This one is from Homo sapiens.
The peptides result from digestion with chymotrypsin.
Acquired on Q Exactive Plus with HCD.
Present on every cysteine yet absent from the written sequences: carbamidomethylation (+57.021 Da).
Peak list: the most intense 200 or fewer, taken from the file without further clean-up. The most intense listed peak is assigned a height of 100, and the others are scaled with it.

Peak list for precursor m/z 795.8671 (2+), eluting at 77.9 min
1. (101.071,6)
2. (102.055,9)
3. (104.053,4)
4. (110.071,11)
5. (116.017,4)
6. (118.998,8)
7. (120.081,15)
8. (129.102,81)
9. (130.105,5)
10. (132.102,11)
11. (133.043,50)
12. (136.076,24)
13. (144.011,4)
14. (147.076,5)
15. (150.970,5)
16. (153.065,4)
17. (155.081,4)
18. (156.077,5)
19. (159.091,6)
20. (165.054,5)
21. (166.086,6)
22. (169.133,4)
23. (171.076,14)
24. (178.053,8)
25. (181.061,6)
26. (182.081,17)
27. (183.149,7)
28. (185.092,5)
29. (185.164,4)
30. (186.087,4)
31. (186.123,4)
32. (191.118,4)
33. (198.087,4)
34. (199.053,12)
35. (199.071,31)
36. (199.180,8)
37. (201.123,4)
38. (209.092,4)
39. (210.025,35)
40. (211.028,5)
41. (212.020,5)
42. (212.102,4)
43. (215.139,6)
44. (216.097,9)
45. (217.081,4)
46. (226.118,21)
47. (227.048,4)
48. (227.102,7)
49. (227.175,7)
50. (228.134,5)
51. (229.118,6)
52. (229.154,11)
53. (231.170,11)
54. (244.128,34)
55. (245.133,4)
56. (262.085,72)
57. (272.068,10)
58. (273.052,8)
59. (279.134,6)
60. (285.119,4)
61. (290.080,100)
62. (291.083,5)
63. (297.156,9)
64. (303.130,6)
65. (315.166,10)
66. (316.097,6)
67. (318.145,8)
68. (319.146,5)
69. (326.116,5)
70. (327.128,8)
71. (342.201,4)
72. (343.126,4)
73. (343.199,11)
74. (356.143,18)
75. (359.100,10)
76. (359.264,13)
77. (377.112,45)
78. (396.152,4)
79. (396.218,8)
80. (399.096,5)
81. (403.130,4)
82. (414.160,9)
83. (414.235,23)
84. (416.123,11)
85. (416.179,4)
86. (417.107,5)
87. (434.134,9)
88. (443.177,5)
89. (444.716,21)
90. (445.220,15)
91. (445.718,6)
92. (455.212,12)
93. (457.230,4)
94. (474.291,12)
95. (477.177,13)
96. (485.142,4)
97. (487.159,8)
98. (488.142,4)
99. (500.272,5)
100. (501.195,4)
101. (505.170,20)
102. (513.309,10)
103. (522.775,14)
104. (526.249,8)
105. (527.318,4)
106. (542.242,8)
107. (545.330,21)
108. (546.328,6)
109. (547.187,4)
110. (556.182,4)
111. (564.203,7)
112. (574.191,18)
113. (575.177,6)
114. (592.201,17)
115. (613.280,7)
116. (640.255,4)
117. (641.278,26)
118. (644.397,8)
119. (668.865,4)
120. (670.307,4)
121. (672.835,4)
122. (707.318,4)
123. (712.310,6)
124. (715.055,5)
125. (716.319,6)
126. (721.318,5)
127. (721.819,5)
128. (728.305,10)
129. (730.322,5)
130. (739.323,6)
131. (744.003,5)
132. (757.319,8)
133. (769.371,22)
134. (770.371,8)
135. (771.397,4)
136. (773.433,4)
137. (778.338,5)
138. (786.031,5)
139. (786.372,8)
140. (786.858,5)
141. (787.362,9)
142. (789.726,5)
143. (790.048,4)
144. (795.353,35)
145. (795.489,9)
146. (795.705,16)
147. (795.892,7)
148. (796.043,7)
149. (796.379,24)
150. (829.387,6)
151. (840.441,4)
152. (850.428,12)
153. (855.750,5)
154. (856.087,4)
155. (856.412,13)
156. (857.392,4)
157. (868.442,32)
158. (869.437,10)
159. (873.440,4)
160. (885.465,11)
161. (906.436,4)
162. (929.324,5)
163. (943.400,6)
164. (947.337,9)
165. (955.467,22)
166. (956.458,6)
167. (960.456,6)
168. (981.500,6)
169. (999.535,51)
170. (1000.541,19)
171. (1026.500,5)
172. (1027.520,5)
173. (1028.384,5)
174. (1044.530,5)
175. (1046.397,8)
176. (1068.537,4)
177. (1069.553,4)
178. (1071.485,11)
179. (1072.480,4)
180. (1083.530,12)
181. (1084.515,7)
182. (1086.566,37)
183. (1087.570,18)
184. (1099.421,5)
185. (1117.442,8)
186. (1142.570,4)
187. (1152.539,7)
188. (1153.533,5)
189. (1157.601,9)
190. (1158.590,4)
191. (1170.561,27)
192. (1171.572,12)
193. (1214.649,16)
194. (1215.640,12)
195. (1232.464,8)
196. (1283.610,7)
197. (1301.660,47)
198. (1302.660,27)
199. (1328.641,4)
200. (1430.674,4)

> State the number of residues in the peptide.
The peptide has 15 residues.

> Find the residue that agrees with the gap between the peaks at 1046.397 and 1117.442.
Difference 71.045, in line with alanine (A) (residue mass 71.037).

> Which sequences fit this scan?
CESGASPEEVADKVL
Confidence in the match: secure, 99%

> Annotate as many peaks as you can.
y1 +L at 132.102; y2 +V at 231.170; y3 +K at 359.264; y4 +D at 474.291; y5 +A at 545.330; y6 +V at 644.397; y7 +E at 773.433; y9 +PE at 999.535; y9(2+) at 500.272; y10 +S at 1086.566; y11 +A at 1157.601; y13 +SG at 1301.660; b2 +CE at 290.080; b3 +S at 377.112; b4 +G at 434.134; b5 +A at 505.170; b6 +S at 592.201; b9 +PEE at 947.337; b10 +V at 1046.397; b11 +A at 1117.442; b12 +D at 1232.464; b14(2+) +KV at 730.322; y5-H2O at 527.318; b2-H2O at 272.068; b3-H2O at 359.100; b4-H2O at 416.123; b5-H2O at 487.159; b6-H2O at 574.191; b9-H2O at 929.324; b14-H2O(2+) at 721.318; a1 at 133.043; a2 at 262.085; a5 at 477.177; a6 at 564.203; prec-H2O(2+) at 786.858; prec-NH3(2+) at 787.362; int. SP at 185.092; int. SGA-H2O at 198.087; int. ES-H2O at 199.071; int. EV-CO at 201.123; int. PE-H2O at 209.092; int. SGA at 216.097; int. ES at 217.081; int. PE at 227.102; int. EV at 229.118; int. DK at 244.128; int. SGAS at 303.130; int. ADK at 315.166; int. DKV at 343.199; int. PEE at 356.143; int. VADK at 414.235; int. SPEE at 443.177; int. PEEV at 455.212; int. PEEVA at 526.249; int. PEEVAD at 641.278; Imm-E at 102.055; int. DK+i at 245.133; b2+i at 291.083; y5+i at 546.328; b14-H2O(2+)+i at 721.819; y9+i at 1000.541; y10+i at 1087.570; y13+i at 1302.660